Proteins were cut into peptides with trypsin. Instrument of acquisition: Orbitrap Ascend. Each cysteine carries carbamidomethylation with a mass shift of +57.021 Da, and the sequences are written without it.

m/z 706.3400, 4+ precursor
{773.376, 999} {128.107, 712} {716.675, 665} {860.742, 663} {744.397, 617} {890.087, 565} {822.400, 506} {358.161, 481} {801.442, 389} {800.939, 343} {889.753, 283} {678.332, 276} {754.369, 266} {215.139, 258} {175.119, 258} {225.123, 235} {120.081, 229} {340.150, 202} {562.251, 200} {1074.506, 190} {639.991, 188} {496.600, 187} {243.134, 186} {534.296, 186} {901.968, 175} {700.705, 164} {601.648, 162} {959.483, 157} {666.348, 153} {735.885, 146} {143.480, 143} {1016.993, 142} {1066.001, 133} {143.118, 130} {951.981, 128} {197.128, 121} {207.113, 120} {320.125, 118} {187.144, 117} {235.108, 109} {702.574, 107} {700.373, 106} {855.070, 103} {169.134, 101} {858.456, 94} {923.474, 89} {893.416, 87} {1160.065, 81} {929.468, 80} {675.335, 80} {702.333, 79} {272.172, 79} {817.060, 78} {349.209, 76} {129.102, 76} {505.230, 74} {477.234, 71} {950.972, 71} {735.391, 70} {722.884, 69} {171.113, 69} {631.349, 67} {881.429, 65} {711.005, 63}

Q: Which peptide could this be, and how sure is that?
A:
1. (ac)-LSDFGLDDDSDLPEFNRFPPATRR - probable

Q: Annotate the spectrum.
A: 175.119: y1+; 349.209: y6++; 631.349: y10++; 744.397: y12++; 496.600: y12+++; 800.939: y13++; 534.296: y13+++; 858.456: y14++; 901.968: y15++; 601.648: y15+++; 959.483: y16++; 639.991: y16+++; 1016.993: y17++; 678.332: y17+++; 1074.506: y18++; 716.675: y18+++; 754.369: y19+++; 773.376: y20+++; 822.400: y21+++; 860.742: y22+++; 889.753: y23+++; 243.134: b2+; 358.161: b3+; 505.230: b4+; 562.251: b5+; 675.335: b6+; 735.391: y12-H2O++; 735.885: y12-NH3++; 950.972: y16-NH3++; 1066.001: y18-NH3++; 225.123: b2-H2O+; 340.150: b3-H2O+; 128.107: a1+; 215.139: a2+; 477.234: a4+; 143.118: int. GL-CO; 171.113: int. GL; 320.125: int. DFG; 120.081: immonium F; 801.442: y13++ iso1; 890.087: y23+++ iso1

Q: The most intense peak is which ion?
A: m/z 773.376 is due to y20+++, that is, the last 20 residues (GLDDDSDLPEFNRFPPATRR), charge 3+.

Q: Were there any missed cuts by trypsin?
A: No cut occurred after R17 and R23, so the count is 2.

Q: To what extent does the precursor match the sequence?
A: Compared with the calculated m/z (706.3400), the error amounts to +0.1 ppm.

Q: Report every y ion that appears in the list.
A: y1, y6, y10, y12, y13, y14, y15, y16, y17, y18, y19, y20, y21, y22 and y23.